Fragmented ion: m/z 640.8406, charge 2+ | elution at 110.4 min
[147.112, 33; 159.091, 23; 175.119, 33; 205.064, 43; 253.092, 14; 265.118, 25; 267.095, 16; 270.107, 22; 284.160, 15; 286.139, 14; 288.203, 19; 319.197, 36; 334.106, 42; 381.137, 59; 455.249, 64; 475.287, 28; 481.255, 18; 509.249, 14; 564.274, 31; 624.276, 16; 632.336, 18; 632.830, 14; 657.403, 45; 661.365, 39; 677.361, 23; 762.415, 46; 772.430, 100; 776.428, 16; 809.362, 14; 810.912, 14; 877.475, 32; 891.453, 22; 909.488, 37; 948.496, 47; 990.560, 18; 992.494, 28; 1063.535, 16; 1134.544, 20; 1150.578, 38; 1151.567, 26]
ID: (pyro)-QFIHDNALLAR
Estimated confidence: confident, 99%
Chemical formula: C58H89N17O16; Precursor mass error: -0.5 ppm; Matched intensity: 29%; Source protein: DNA gyrase subunit B (gyrB, A0A150WQR5); Residues: 798-808; Measured neutral mass: 1279.667 Da
Fragment matches: 175.12 is y1, 455.25 is y8++, 481.26 is a4, 509.25 is b4, 624.28 is b5, 657.40 is y6, 772.43 is y7, 809.36 is b7, 909.49 is y8
Likely also present: M(ox)GEWTWGVTAK, charge 2, m/z 641.30; its peaks: 147.11 is y1, 205.06 is b2, 319.20 is y3, 334.11 is b3, 475.29 is y5, 661.37 is y6, 762.42 is y7, 948.50 is y8

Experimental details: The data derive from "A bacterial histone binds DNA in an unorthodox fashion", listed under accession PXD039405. Experimental condition: organism: Bdellovibrio bacteriovorus; material: cells; extract: whole cell extract; method: Q Exactive, HCD, 120 min gradient. Enzymatic digestion was performed using trypsin. Fragmentation used: HCD.